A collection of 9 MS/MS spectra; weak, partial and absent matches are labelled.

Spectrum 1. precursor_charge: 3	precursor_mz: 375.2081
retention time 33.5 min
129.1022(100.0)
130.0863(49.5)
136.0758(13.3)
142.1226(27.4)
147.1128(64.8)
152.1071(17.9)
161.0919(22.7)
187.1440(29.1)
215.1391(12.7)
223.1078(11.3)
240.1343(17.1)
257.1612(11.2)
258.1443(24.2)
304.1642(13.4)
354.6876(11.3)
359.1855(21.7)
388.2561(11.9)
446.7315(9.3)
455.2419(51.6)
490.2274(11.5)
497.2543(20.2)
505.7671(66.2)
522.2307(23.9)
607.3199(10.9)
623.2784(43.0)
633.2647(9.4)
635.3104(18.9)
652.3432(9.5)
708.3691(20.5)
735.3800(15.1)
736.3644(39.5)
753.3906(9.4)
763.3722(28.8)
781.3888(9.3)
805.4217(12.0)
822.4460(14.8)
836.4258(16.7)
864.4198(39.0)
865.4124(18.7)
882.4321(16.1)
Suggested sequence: LTSYRDLQK - highly likely
Error: -0.8 ppm
Backbone bonds with an ion: 5 of 8
Organism: Trichoplusia ni
Order taken from the database: Y4-D6, L7-Q8
Annotated peaks:
129.1022(100.0) [y1-18]
130.0863(49.5) [y1-17]
136.0758(13.3) [Y immonium]
142.1226(27.4) [?]
147.1128(64.8) [y1]
152.1071(17.9) [?]
161.0919(22.7) [?]
187.1440(29.1) [a2]
215.1391(12.7) [b2]
223.1078(11.3) [?]
240.1343(17.1) [?]
257.1612(11.2) [y2-18]
258.1443(24.2) [y2-17]
304.1642(13.4) [?]
354.6876(11.3) [?]
359.1855(21.7) [?]
388.2561(11.9) [y3]
446.7315(9.3) [y7-17^2]
455.2419(51.6) [y7^2]
490.2274(11.5) [?]
497.2543(20.2) [y8-17^2]
505.7671(66.2) [y8^2]
522.2307(23.9) [int SYRD]
607.3199(10.9) [?]
623.2784(43.0) [?]
633.2647(9.4) [?]
635.3104(18.9) [?]
652.3432(9.5) [?]
708.3691(20.5) [a6]
735.3800(15.1) [?]
736.3644(39.5) [b6]
753.3906(9.4) [?]
763.3722(28.8) [?]
781.3888(9.3) [?]
805.4217(12.0) [y6-17]
822.4460(14.8) [y6]
836.4258(16.7) [?]
864.4198(39.0) [?]
865.4124(18.7) [?]
882.4321(16.1) [?]

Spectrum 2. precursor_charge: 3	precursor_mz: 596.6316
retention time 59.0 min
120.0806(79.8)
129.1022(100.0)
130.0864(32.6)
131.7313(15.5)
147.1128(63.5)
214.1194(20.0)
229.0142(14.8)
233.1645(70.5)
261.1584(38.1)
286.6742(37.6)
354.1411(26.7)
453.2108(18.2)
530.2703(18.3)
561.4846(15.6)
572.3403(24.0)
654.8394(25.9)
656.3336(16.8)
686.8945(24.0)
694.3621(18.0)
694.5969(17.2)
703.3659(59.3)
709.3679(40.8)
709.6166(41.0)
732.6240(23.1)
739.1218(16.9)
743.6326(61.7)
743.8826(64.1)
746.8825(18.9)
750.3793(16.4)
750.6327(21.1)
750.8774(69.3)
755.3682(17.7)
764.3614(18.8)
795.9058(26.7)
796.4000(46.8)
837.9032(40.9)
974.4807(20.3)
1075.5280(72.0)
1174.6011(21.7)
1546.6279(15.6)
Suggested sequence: LFESHVTGDANEELVK - highly likely
Error: -0.4 ppm
Backbone bonds with an ion: 7 of 15
Organism: Trichoplusia ni
Order taken from the database: E3-S4, G8-V15
Annotated peaks:
120.0806(79.8) [F immonium]
129.1022(100.0) [y1-18]
130.0864(32.6) [y1-17]
131.7313(15.5) [?]
147.1128(63.5) [y1]
214.1194(20.0) [?]
229.0142(14.8) [?]
233.1645(70.5) [a2]
261.1584(38.1) [b2]
286.6742(37.6) [?]
354.1411(26.7) [int ESH]
453.2108(18.2) [int ESHV]
530.2703(18.3) [?]
561.4846(15.6) [?]
572.3403(24.0) [?]
654.8394(25.9) [?]
656.3336(16.8) [y12^2]
686.8945(24.0) [?]
694.3621(18.0) [?]
694.5969(17.2) [?]
703.3659(59.3) [?]
709.3679(40.8) [?]
709.6166(41.0) [?]
732.6240(23.1) [?]
739.1218(16.9) [?]
743.6326(61.7) [?]
743.8826(64.1) [?]
746.8825(18.9) [?]
750.3793(16.4) [?]
750.6327(21.1) [?]
750.8774(69.3) [?]
755.3682(17.7) [y14-18^2]
764.3614(18.8) [y14^2]
795.9058(26.7) [?]
796.4000(46.8) [b7-18]
837.9032(40.9) [y15^2]
974.4807(20.3) [y9]
1075.5280(72.0) [y10]
1174.6011(21.7) [y11]
1546.6279(15.6) [?]

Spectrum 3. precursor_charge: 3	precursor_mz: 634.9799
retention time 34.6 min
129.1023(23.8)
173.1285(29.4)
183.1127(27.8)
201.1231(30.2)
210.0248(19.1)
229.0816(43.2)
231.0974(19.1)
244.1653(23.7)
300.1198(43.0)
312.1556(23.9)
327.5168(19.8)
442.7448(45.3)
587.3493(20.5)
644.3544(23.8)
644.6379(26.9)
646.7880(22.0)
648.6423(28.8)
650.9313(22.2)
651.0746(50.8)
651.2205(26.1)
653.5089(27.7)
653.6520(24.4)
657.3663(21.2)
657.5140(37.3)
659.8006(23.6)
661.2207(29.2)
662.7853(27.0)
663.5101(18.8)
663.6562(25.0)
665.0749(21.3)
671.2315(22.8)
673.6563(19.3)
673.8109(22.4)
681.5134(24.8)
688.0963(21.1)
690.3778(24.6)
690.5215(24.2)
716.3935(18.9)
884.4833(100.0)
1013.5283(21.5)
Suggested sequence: VTEVEC(cam)TAEPAESAGKPK - highly likely
Error: +7.3 ppm
Backbone bonds with an ion: 6 of 17
Organism: Trichoplusia ni
Order taken from the database: V1-T2, E3-A8, P10-A11, S13-K16, P17-K18
Annotated peaks:
129.1023(23.8) [y1-18]
173.1285(29.4) [a2]
183.1127(27.8) [b2-18]
201.1231(30.2) [b2]
210.0248(19.1) [?]
229.0816(43.2) [?]
231.0974(19.1) [?]
244.1653(23.7) [y2]
300.1198(43.0) [?]
312.1556(23.9) [b3-18]
327.5168(19.8) [?]
442.7448(45.3) [y9^2]
587.3493(20.5) [y6]
644.3544(23.8) [?]
644.6379(26.9) [?]
646.7880(22.0) [?]
648.6423(28.8) [?]
650.9313(22.2) [?]
651.0746(50.8) [?]
651.2205(26.1) [?]
653.5089(27.7) [?]
653.6520(24.4) [?]
657.3663(21.2) [?]
657.5140(37.3) [?]
659.8006(23.6) [?]
661.2207(29.2) [?]
662.7853(27.0) [?]
663.5101(18.8) [?]
663.6562(25.0) [?]
665.0749(21.3) [?]
671.2315(22.8) [?]
673.6563(19.3) [?]
673.8109(22.4) [?]
681.5134(24.8) [?]
688.0963(21.1) [?]
690.3778(24.6) [?]
690.5215(24.2) [?]
716.3935(18.9) [y7]
884.4833(100.0) [y9]
1013.5283(21.5) [y10]

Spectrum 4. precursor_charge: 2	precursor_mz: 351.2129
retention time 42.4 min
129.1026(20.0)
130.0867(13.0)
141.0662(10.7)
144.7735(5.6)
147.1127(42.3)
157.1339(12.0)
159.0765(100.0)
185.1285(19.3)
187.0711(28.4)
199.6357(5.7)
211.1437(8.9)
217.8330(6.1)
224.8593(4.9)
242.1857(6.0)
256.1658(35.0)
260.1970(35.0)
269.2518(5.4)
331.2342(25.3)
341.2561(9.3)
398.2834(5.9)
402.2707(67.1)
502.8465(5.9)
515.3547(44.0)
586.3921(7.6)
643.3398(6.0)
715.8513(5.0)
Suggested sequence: DAIAALK - almost certain
Error: -1.0 ppm
Backbone bonds with an ion: 6 of 6
Organism: Trichoplusia ni
Order taken from the database: none
Annotated peaks:
129.1026(20.0) [y1-18]
130.0867(13.0) [y1-17]
141.0662(10.7) [?]
144.7735(5.6) [?]
147.1127(42.3) [y1]
157.1339(12.0) [int AI-28]
159.0765(100.0) [a2]
185.1285(19.3) [int AI]
187.0711(28.4) [b2]
199.6357(5.7) [?]
211.1437(8.9) [?]
217.8330(6.1) [?]
224.8593(4.9) [?]
242.1857(6.0) [y2-18]
256.1658(35.0) [int AIA]
260.1970(35.0) [y2]
269.2518(5.4) [?]
331.2342(25.3) [y3]
341.2561(9.3) [?]
398.2834(5.9) [?]
402.2707(67.1) [y4]
502.8465(5.9) [?]
515.3547(44.0) [y5]
586.3921(7.6) [y6]
643.3398(6.0) [?]
715.8513(5.0) [?]

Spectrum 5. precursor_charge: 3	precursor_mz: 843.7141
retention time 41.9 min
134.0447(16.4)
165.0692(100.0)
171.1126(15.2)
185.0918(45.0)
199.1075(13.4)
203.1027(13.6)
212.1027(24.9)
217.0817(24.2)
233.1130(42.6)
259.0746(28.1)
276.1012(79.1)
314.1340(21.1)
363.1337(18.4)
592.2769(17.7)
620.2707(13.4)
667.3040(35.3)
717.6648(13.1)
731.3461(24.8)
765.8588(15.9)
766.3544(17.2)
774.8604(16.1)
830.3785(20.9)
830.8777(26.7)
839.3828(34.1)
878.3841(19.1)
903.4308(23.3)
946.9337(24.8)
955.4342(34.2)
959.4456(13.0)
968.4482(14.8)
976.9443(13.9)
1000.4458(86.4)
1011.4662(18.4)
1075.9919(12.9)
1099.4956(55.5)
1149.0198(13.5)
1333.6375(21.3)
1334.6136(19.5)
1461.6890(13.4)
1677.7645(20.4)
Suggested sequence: TTEPTPFNDTERGESSGSTSAETK - about even
Annotated peaks:
134.0447(16.4) [?]
165.0692(100.0) [?]
171.1126(15.2) [?]
185.0918(45.0) [b2-18]
199.1075(13.4) [?]
203.1027(13.6) [b2]
212.1027(24.9) [?]
217.0817(24.2) [?]
233.1130(42.6) [?]
259.0746(28.1) [?]
276.1012(79.1) [?]
314.1340(21.1) [b3-18]
363.1337(18.4) [?]
592.2769(17.7) [?]
620.2707(13.4) [?]
667.3040(35.3) [?]
717.6648(13.1) [?]
731.3461(24.8) [?]
765.8588(15.9) [?]
766.3544(17.2) [?]
774.8604(16.1) [?]
830.3785(20.9) [?]
830.8777(26.7) [?]
839.3828(34.1) [?]
878.3841(19.1) [y17^2]
903.4308(23.3) [?]
946.9337(24.8) [?]
955.4342(34.2) [?]
959.4456(13.0) [?]
968.4482(14.8) [?]
976.9443(13.9) [?]
1000.4458(86.4) [y19^2]
1011.4662(18.4) [?]
1075.9919(12.9) [?]
1099.4956(55.5) [y21^2]
1149.0198(13.5) [?]
1333.6375(21.3) [?]
1334.6136(19.5) [?]
1461.6890(13.4) [?]
1677.7645(20.4) [?]

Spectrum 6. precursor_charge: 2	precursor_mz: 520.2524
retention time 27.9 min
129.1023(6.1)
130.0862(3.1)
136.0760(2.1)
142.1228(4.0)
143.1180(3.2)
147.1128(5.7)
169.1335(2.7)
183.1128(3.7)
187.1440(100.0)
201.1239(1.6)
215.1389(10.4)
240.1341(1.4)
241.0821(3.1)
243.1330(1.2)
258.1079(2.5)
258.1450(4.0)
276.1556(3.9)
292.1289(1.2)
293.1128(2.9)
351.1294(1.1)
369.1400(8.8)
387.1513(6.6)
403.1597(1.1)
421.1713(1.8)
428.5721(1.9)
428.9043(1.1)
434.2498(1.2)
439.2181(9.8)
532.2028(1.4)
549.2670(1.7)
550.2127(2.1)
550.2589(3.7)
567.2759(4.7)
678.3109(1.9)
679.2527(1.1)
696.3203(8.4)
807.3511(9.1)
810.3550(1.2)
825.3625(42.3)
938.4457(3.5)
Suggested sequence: TIEEQYEK - almost certain
Error: +3.2 ppm
Backbone bonds with an ion: 7 of 7
Organism: Trichoplusia ni
Order taken from the database: none
Annotated peaks:
129.1023(6.1) [y1-18]
130.0862(3.1) [y1-17]
136.0760(2.1) [Y immonium]
142.1228(4.0) [?]
143.1180(3.2) [?]
147.1128(5.7) [y1]
169.1335(2.7) [?]
183.1128(3.7) [?]
187.1440(100.0) [a2]
201.1239(1.6) [?]
215.1389(10.4) [b2]
240.1341(1.4) [?]
241.0821(3.1) [?]
243.1330(1.2) [int IE]
258.1079(2.5) [int EQ]
258.1450(4.0) [y2-18]
276.1556(3.9) [y2]
292.1289(1.2) [int QY]
293.1128(2.9) [int YE]
351.1294(1.1) [?]
369.1400(8.8) [int EEQ-18]
387.1513(6.6) [int EEQ]
403.1597(1.1) [int EQY-18]
421.1713(1.8) [int EQY]
428.5721(1.9) [?]
428.9043(1.1) [?]
434.2498(1.2) [?]
439.2181(9.8) [y3]
532.2028(1.4) [?]
549.2670(1.7) [y4-18]
550.2127(2.1) [int EEQY]
550.2589(3.7) [?]
567.2759(4.7) [y4]
678.3109(1.9) [y5-18]
679.2527(1.1) [?]
696.3203(8.4) [y5]
807.3511(9.1) [y6-18]
810.3550(1.2) [?]
825.3625(42.3) [y6]
938.4457(3.5) [y7]

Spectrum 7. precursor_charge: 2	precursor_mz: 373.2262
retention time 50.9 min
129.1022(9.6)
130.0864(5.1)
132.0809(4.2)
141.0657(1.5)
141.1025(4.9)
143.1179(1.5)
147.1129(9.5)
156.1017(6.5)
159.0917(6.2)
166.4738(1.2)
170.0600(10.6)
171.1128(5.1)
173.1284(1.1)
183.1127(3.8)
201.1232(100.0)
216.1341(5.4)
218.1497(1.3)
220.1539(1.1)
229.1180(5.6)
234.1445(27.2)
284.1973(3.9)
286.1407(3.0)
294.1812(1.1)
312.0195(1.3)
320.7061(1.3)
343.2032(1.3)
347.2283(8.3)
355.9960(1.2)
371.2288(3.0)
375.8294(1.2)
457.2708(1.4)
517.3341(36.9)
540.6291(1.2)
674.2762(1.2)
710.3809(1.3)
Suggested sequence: DIGLISK - more likely than not
Annotated peaks:
129.1022(9.6) [y1-18]
130.0864(5.1) [y1-17]
132.0809(4.2) [?]
141.0657(1.5) [?]
141.1025(4.9) [?]
143.1179(1.5) [int IG-28]
147.1129(9.5) [y1]
156.1017(6.5) [?]
159.0917(6.2) [?]
166.4738(1.2) [?]
170.0600(10.6) [?]
171.1128(5.1) [int IG]
173.1284(1.1) [?]
183.1127(3.8) [?]
201.1232(100.0) [a2]
216.1341(5.4) [y2-18]
218.1497(1.3) [?]
220.1539(1.1) [?]
229.1180(5.6) [b2]
234.1445(27.2) [y2]
284.1973(3.9) [int IGL]
286.1407(3.0) [b3]
294.1812(1.1) [?]
312.0195(1.3) [?]
320.7061(1.3) [?]
343.2032(1.3) [?]
347.2283(8.3) [y3]
355.9960(1.2) [?]
371.2288(3.0) [int GLIS]
375.8294(1.2) [?]
457.2708(1.4) [?]
517.3341(36.9) [y5]
540.6291(1.2) [?]
674.2762(1.2) [?]
710.3809(1.3) [?]

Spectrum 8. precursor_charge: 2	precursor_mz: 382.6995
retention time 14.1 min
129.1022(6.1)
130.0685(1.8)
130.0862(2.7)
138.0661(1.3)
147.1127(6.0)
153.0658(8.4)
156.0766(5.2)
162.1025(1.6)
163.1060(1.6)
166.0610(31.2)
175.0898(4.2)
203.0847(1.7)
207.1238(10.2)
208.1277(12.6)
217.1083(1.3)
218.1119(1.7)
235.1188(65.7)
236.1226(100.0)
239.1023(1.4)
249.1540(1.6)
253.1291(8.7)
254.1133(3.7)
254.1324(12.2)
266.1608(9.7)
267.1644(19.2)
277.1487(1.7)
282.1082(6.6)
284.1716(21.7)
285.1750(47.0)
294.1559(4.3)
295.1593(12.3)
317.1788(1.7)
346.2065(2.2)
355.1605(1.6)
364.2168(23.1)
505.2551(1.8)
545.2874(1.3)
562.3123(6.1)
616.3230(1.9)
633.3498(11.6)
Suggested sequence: unknown

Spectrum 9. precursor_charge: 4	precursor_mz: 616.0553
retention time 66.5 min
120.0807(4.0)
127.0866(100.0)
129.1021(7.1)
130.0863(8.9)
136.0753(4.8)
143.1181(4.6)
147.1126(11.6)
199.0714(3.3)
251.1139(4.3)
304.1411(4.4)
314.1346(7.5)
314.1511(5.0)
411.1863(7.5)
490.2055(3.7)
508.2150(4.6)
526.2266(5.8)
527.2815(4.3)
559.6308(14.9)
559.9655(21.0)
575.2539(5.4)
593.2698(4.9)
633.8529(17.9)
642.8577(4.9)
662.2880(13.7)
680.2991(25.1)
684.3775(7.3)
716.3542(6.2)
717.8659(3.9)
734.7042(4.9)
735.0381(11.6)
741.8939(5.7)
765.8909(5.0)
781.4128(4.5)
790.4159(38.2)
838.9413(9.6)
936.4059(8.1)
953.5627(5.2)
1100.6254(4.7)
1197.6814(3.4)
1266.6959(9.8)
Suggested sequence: not identified

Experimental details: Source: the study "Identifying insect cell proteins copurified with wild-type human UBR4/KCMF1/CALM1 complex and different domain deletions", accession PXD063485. Sample species: Trichoplusia ni. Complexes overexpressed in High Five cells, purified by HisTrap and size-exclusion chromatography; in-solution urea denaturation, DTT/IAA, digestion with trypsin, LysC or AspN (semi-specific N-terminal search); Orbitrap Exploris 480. enzyme=trypsin. The peptide ions were fragmented by HCD; the mass spectrometer was Orbitrap Exploris 480.